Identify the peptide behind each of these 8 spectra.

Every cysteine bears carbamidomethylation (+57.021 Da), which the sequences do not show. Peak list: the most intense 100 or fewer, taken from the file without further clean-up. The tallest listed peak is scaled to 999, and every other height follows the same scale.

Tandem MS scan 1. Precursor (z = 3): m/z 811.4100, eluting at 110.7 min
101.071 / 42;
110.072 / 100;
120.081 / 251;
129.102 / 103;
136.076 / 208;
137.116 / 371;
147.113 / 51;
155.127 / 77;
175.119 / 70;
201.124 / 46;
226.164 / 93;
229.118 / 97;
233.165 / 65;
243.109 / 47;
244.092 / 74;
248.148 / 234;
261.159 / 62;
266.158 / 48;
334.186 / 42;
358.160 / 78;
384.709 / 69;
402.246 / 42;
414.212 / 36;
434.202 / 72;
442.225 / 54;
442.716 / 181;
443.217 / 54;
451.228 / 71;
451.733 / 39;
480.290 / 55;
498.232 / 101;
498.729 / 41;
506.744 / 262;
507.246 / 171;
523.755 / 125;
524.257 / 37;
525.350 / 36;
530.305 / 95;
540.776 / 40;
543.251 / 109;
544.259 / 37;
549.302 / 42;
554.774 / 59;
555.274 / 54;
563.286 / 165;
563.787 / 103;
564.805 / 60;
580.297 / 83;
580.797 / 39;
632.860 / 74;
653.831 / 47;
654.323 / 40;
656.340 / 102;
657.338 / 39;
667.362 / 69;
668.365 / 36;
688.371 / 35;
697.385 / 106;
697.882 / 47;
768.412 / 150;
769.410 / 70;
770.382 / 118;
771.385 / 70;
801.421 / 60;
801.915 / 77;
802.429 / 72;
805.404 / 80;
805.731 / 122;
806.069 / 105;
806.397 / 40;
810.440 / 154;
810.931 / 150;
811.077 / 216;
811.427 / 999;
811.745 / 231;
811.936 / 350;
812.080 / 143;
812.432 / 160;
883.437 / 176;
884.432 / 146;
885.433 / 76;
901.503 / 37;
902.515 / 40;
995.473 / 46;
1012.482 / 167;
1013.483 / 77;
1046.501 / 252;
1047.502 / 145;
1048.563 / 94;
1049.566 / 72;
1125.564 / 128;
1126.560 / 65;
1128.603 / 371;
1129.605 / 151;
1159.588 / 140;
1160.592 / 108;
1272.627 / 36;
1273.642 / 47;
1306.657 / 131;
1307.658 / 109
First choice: RQEELNNQLFLYDTHQNLR selected as M+1
Posterior probability: 0.90
Could also be: none close
PTMs: none | Calculated mass: 2430.2040 Da | Backbone bonds with an ion: 15 of 18
Peaks accounted for: [(101.071, "immonium Q"), (110.072, "immonium H"), (120.081, "immonium F"), (136.076, "immonium Y"), (175.119, "y1"), (233.165, "internal LF-CO"), (243.109, "internal NQ"), (261.159, "internal LF"), (334.186, "y5++"), (384.709, "y6++"), (402.246, "y3"), (414.212, "b3"), (434.202, "b7-NH3++"), (442.225, "y7++"), (442.716, "b7++"), (443.217, "b7++ 13C"), (498.232, "b8-NH3++"), (498.729, "b8-NH3++ 13C"), (506.744, "b8++"), (507.246, "b8++ 13C"), (523.755, "y8++"), (524.257, "y8++ 13C"), (530.305, "y4"), (543.251, "b4"), (544.259, "b4 13C"), (554.774, "b9-NH3++"), (555.274, "b9-NH3++ 13C"), (563.286, "b9++"), (563.787, "b9++ 13C"), (580.297, "y9++"), (580.797, "y9++ 13C"), (653.831, "y10++"), (656.340, "b5"), (657.338, "b5 13C"), (667.362, "y5"), (668.365, "y5 13C"), (768.412, "y6"), (769.410, "y6 13C"), (770.382, "b6"), (771.385, "b6 13C"), (805.404, "prec-NH3+++"), (805.731, "prec-NH3+++ 13C"), (806.069, "prec-NH3+++ 13C2"), (806.397, "prec-NH3+++ 13C3"), (811.077, "prec+++"), (883.437, "y7"), (1012.482, "b8"), (1013.483, "b8 13C"), (1046.501, "y8"), (1047.502, "y8 13C"), (1125.564, "b9"), (1126.560, "b9 13C"), (1159.588, "y9"), (1160.592, "y9 13C"), (1272.627, "b10"), (1306.657, "y10"), (1307.658, "y10 13C")]

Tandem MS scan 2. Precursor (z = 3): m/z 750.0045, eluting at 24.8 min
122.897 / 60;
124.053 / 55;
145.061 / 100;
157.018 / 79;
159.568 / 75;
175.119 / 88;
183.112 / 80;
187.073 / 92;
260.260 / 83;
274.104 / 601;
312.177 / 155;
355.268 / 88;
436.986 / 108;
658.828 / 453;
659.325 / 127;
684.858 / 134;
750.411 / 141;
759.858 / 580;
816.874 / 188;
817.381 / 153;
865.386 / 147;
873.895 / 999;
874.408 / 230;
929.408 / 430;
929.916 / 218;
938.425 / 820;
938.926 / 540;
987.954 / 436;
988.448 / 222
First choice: SGEVENNSDNSGRYQGLEHR
Posterior probability: 0.90
Could also be: none close
PTMs: none | Calculated mass: 2246.9901 Da | Backbone bonds with an ion: 9 of 19
Peaks accounted for: [(145.061, "b2"), (175.119, "y1"), (187.073, "internal GE"), (274.104, "b3"), (312.177, "y2"), (658.828, "y11++"), (659.325, "y11++ 13C"), (759.858, "y13++"), (816.874, "y14++"), (817.381, "y14++ 13C"), (865.386, "y15-NH3++"), (873.895, "y15++"), (929.408, "y16-H2O++"), (929.916, "y16-H2O++ 13C"), (938.425, "y16++"), (938.926, "y16++ 13C"), (987.954, "y17++"), (988.448, "y17++ 13C")]

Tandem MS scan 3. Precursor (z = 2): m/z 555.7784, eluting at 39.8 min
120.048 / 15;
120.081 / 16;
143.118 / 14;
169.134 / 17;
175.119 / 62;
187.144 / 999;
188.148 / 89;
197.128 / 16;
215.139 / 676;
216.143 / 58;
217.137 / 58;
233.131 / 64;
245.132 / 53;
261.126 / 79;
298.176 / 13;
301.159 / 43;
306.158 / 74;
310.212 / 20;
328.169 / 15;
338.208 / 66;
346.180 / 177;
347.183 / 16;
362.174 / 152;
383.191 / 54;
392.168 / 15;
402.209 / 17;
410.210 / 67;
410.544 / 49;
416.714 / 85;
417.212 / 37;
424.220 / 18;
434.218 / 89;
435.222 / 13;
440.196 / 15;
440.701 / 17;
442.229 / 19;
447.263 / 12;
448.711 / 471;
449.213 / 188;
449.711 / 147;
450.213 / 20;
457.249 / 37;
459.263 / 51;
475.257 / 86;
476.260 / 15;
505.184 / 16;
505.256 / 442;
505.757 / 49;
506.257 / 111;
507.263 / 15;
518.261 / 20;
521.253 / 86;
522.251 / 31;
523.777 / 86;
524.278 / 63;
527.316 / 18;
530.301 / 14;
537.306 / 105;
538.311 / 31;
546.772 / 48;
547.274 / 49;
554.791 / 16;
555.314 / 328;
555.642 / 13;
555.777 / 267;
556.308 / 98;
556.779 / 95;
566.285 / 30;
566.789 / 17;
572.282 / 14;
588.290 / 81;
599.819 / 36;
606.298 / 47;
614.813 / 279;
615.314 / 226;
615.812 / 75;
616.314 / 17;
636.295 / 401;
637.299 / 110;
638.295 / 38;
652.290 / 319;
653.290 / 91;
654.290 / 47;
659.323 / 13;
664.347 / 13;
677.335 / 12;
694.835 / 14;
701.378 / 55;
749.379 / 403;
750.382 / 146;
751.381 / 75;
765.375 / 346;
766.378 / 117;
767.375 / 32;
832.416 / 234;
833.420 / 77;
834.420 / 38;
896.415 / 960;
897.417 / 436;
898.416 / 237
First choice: TLMLM(ox)AQMR
Posterior probability: 0.90
Could also be: TLM(ox)LMAQMR (confidence 0.10)
Positional isomers that this scan does not fully resolve.
PTMs: oxidation on M5 | Calculated mass: 1109.5395 Da | Backbone bonds with an ion: 7 of 8
Peaks accounted for, taking the likeliest candidate: [(175.119, "y1"), (187.144, "a2"), (188.148, "a2 13C"), (197.128, "b2-H2O"), (215.139, "b2"), (216.143, "b2 13C"), (217.137, "internal LM-CO"), (233.131, "internal LM(ox)-CO"), (245.132, "internal LM"), (261.126, "internal LM(ox)"), (306.158, "y2"), (328.169, "b3-H2O"), (346.180, "b3"), (347.183, "b3 13C"), (383.191, "y6++"), (392.168, "internal MLM(ox)"), (416.714, "y7-CH4SO++"), (417.212, "y7-CH4SO++ 13C"), (434.218, "y3"), (435.222, "y3 13C"), (440.196, "y7-NH3++"), (440.701, "y7-NH3++ 13C"), (448.711, "y7++"), (449.213, "y7++ 13C"), (449.711, "y7++ 13C2"), (450.213, "y7++ 13C3"), (459.263, "b4"), (505.256, "y4"), (506.257, "y4 13C"), (507.263, "y4 13C2"), (523.777, "prec-CH4SO++"), (524.278, "prec-CH4SO++ 13C"), (546.772, "prec-H2O++"), (547.274, "prec-H2O++ 13C"), (555.777, "prec++"), (588.290, "b5-H2O"), (606.298, "b5"), (652.290, "y5"), (653.290, "y5 13C"), (654.290, "y5 13C2"), (659.323, "b6-H2O"), (677.335, "b6"), (701.378, "y6-CH4SO"), (765.375, "y6"), (766.378, "y6 13C"), (767.375, "y6 13C2"), (832.416, "y7-CH4SO"), (833.420, "y7-CH4SO 13C"), (834.420, "y7-CH4SO 13C2"), (896.415, "y7"), (897.417, "y7 13C"), (898.416, "y7 13C2")]

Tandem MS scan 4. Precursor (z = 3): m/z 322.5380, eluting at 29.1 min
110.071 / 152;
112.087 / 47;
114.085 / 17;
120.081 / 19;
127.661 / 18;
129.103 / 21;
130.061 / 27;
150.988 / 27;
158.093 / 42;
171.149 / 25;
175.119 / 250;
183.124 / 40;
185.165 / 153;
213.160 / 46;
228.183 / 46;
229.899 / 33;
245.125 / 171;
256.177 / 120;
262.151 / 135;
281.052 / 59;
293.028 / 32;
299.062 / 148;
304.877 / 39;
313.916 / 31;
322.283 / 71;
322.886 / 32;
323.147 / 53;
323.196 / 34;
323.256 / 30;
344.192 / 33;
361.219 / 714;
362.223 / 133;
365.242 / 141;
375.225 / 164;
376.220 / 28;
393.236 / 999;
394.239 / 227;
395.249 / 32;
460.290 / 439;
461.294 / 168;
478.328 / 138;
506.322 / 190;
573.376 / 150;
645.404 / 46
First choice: RVHLVVSR
Posterior probability: 0.99
Could also be: none close
PTMs: none | Calculated mass: 964.5930 Da | Backbone bonds with an ion: 6 of 7
Peaks accounted for: [(110.071, "immonium H"), (112.087, "immonium R-NH3"), (120.081, "b2-NH3++"), (158.093, "y1-NH3"), (175.119, "y1"), (185.165, "internal LV-CO"), (213.160, "internal LV"), (228.183, "a2"), (245.125, "y2-NH3"), (256.177, "b2"), (262.151, "y2"), (344.192, "y3-NH3"), (361.219, "y3"), (362.223, "y3 13C"), (365.242, "a3"), (375.225, "b3-H2O"), (393.236, "b3"), (394.239, "b3 13C"), (460.290, "y4"), (461.294, "y4 13C"), (478.328, "a4"), (506.322, "b4"), (573.376, "y5")]

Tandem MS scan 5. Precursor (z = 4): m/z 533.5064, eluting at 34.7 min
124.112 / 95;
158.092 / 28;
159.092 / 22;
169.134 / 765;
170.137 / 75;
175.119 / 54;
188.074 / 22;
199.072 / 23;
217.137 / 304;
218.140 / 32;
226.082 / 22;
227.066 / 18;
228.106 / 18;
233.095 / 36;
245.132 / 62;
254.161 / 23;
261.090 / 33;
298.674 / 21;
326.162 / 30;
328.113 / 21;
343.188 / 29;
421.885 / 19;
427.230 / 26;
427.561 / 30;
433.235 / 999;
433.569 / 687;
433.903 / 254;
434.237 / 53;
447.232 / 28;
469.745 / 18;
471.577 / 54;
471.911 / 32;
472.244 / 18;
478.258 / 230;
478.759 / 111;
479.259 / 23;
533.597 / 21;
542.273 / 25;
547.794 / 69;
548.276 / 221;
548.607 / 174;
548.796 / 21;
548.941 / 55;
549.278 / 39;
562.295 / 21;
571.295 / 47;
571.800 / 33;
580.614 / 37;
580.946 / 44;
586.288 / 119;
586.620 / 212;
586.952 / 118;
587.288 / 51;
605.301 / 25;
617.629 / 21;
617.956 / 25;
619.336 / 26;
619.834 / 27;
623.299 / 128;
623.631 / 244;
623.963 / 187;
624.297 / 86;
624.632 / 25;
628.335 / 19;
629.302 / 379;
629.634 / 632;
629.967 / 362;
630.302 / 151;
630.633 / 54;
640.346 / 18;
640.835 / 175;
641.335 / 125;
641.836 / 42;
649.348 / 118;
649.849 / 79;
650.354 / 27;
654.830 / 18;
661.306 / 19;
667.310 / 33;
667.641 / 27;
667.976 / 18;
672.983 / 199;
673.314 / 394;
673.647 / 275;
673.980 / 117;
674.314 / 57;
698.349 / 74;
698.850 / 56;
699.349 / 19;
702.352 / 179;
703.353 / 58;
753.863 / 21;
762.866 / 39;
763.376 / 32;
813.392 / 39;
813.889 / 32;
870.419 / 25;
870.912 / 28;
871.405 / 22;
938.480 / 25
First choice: LMEN(deam)TEDWRPRPGTGQSR
Posterior probability: 0.95
Could also be: LMENTEDWRPRPGTGQSR selected as M+1 (confidence 0.05)
The 1 Da shift has two readings: isotope or deamidation.
PTMs: deamidation on N4 | Calculated mass: 2129.9913 Da | Backbone bonds with an ion: 11 of 17
Peaks accounted for, taking the likeliest candidate: [(158.092, "y1-NH3"), (159.092, "immonium W"), (175.119, "y1"), (217.137, "a2"), (218.140, "a2 13C"), (233.095, "internal ME-CO"), (245.132, "b2"), (254.161, "internal RP"), (261.090, "internal ME"), (343.188, "internal WR"), (433.235, "y11+++"), (433.569, "y11+++ 13C"), (433.903, "y11+++ 13C2"), (434.237, "y11+++ 13C3"), (447.232, "y4"), (469.745, "y9-NH3++"), (471.577, "y12+++"), (471.911, "y12+++ 13C"), (472.244, "y12+++ 13C2"), (478.258, "y9++"), (478.759, "y9++ 13C"), (479.259, "y9++ 13C2"), (547.794, "y10-NH3++"), (548.276, "y5"), (586.620, "y15+++"), (586.952, "y15+++ 13C"), (587.288, "y15+++ 13C2"), (605.301, "y6"), (629.634, "y16+++"), (629.967, "y16+++ 13C"), (630.302, "y16+++ 13C2"), (630.633, "y16+++ 13C3"), (640.346, "y11-H2O++"), (640.835, "y11-NH3++"), (641.335, "y11-NH3++ 13C"), (641.836, "y11-NH3++ 13C2"), (649.348, "y11++"), (649.849, "y11++ 13C"), (650.354, "y11++ 13C2"), (673.314, "y17+++"), (673.647, "y17+++ 13C"), (673.980, "y17+++ 13C2"), (674.314, "y17+++ 13C3"), (698.349, "y12-NH3++"), (698.850, "y12-NH3++ 13C"), (699.349, "y12-NH3++ 13C2"), (702.352, "y7"), (703.353, "y7 13C"), (762.866, "y13-NH3++"), (813.392, "y14-NH3++"), (813.889, "y14-NH3++ 13C"), (870.419, "y15-H2O++"), (938.480, "y9-NH3")]

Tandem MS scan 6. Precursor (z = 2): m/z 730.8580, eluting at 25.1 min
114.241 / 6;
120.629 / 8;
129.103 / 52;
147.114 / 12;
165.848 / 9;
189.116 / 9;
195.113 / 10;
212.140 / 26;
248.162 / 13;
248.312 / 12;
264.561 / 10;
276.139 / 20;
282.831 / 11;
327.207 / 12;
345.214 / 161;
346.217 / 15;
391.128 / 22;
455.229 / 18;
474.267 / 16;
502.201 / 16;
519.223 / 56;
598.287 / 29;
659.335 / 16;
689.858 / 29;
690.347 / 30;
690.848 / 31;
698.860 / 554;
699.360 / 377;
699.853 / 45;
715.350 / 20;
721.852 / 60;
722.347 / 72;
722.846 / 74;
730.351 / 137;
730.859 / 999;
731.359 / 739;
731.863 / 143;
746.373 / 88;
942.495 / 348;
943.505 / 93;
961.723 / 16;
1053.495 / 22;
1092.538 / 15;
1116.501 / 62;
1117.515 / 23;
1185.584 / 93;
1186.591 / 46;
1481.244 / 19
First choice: KM(ox)NEPVSGQEPTK
Posterior probability: 0.99
Could also be: none close
PTMs: oxidation on M2 | Calculated mass: 1459.6977 Da | Backbone bonds with an ion: 8 of 12
Peaks accounted for: [(129.103, "y1-H2O"), (147.114, "y1"), (212.140, "b2-CH4SO"), (248.162, "y2"), (276.139, "b2"), (327.207, "y3-H2O"), (345.214, "y3"), (346.217, "y3 13C"), (391.128, "internal M(ox)NE"), (455.229, "b4-CH4SO"), (474.267, "y4"), (502.201, "b4-NH3"), (519.223, "b4"), (598.287, "b11-H2O++"), (659.335, "y6"), (698.860, "prec-CH4SO++"), (699.360, "prec-CH4SO++ 13C"), (715.350, "b6"), (721.852, "prec-H2O++"), (722.347, "prec-NH3++"), (722.846, "prec-NH3++ 13C"), (730.859, "prec++"), (731.359, "prec++ 13C"), (731.863, "prec++ 13C2"), (746.373, "y7"), (942.495, "y9"), (943.505, "y9 13C"), (1116.501, "b10"), (1185.584, "y11"), (1186.591, "y11 13C")]

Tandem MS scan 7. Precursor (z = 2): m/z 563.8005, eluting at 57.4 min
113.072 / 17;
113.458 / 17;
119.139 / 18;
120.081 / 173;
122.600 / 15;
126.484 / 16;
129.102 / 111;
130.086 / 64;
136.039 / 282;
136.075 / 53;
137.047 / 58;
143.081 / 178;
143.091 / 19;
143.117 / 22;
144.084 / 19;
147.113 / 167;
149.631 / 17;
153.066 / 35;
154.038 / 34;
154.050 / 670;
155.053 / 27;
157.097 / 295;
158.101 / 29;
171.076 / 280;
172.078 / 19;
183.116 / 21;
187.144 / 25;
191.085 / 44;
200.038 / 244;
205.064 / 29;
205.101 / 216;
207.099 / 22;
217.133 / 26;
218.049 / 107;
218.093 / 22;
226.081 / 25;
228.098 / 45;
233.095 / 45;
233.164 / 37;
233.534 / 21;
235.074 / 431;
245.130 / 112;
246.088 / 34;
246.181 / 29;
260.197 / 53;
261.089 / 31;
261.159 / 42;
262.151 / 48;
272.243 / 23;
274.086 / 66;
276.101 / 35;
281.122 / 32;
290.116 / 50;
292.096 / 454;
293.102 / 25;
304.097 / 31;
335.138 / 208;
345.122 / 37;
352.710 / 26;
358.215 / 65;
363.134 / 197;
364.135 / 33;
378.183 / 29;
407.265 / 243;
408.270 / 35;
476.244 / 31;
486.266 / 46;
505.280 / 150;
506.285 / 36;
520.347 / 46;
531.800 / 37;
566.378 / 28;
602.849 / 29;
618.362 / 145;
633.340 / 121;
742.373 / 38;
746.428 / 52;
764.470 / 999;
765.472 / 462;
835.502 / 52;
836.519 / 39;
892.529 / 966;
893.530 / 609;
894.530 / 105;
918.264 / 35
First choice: SM(ox)GAPFIFIK
Posterior probability: 0.99
Could also be: none close
PTMs: oxidation on M2 | Calculated mass: 1125.5893 Da | Backbone bonds with an ion: 7 of 9
Peaks accounted for: [(120.081, "immonium F"), (129.102, "y1-H2O"), (130.086, "y1-NH3"), (147.113, "y1"), (171.076, "b2-CH4SO"), (172.078, "b2-CH4SO 13C"), (205.064, "internal M(ox)G"), (217.133, "internal PF-CO"), (228.098, "b3-CH4SO"), (233.164, "internal FI-CO"), (235.074, "b2"), (245.130, "internal PF"), (260.197, "y2"), (261.159, "internal FI"), (274.086, "b3-H2O"), (276.101, "internal M(ox)GA"), (292.096, "b3"), (293.102, "b3 13C"), (335.138, "a4"), (345.122, "b4-H2O"), (358.215, "internal PFI"), (363.134, "b4"), (364.135, "b4 13C"), (407.265, "y3"), (408.270, "y3 13C"), (505.280, "internal PFIF"), (506.285, "internal PFIF 13C"), (520.347, "y4"), (531.800, "prec-CH4SO++"), (618.362, "internal PFIFI"), (764.470, "y6"), (765.472, "y6 13C"), (835.502, "y7"), (892.529, "y8"), (893.530, "y8 13C"), (894.530, "y8 13C2")]

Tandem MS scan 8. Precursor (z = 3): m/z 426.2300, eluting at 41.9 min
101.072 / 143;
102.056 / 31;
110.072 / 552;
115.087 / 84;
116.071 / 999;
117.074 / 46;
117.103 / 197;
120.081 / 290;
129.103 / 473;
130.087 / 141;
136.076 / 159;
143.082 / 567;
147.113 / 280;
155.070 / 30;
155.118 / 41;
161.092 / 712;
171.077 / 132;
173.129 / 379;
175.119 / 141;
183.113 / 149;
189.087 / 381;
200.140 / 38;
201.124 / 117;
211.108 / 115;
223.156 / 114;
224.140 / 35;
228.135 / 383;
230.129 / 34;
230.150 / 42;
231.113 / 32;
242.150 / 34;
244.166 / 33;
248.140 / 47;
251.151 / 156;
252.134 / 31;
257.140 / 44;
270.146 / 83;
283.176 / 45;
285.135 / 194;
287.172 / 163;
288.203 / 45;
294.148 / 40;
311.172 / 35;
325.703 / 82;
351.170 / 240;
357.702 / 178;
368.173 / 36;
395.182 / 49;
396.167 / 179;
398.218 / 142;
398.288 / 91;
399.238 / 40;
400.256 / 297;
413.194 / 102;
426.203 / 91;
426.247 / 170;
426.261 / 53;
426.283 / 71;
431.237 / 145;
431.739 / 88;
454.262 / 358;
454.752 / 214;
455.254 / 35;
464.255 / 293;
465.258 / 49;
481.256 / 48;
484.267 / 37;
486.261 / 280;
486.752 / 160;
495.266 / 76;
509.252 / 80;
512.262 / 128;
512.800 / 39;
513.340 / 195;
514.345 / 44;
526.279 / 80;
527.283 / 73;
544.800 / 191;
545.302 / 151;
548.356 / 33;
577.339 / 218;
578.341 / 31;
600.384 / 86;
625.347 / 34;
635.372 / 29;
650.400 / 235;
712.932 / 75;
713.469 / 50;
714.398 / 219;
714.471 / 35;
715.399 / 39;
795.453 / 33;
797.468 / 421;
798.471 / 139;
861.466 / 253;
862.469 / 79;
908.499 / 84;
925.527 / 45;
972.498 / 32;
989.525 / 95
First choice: STVQFHILGM(ox)K
Posterior probability: 0.99
Could also be: none close
PTMs: oxidation on M10 | Calculated mass: 1275.6645 Da | Backbone bonds with an ion: 9 of 10
Peaks accounted for: [(101.072, "immonium Q"), (110.072, "immonium H"), (120.081, "immonium F"), (129.103, "y1-H2O"), (130.087, "y1-NH3"), (147.113, "y1"), (161.092, "a2"), (171.077, "b2-H2O"), (189.087, "b2"), (230.150, "y2-CH4SO"), (270.146, "b3-H2O"), (287.172, "y3-CH4SO"), (294.148, "y2"), (325.703, "y6-CH4SO++"), (351.170, "y3"), (357.702, "y6++"), (398.218, "internal FHI"), (399.238, "y7-CH4SO++"), (400.256, "y4-CH4SO"), (413.194, "internal QFH"), (431.237, "y7++"), (431.739, "y7++ 13C"), (454.752, "b8-H2O++"), (455.254, "b8-H2O++ 13C"), (464.255, "y4"), (465.258, "y4 13C"), (486.752, "y8-NH3++"), (495.266, "y8++"), (512.262, "internal VQFH"), (512.800, "y9-CH4SO++"), (513.340, "y5-CH4SO"), (514.345, "y5-CH4SO 13C"), (526.279, "internal QFHI"), (544.800, "y9++"), (545.302, "y9++ 13C"), (577.339, "y5"), (578.341, "y5 13C"), (650.400, "y6-CH4SO"), (714.398, "y6"), (715.399, "y6 13C"), (797.468, "y7-CH4SO"), (798.471, "y7-CH4SO 13C"), (861.466, "y7"), (862.469, "y7 13C"), (908.499, "b8-H2O"), (925.527, "y8-CH4SO"), (972.498, "y8-NH3"), (989.525, "y8")]

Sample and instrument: Sample origin: Homo sapiens. The proteins had been digested by trypsin. The technique used to fragment the peptides was HCD.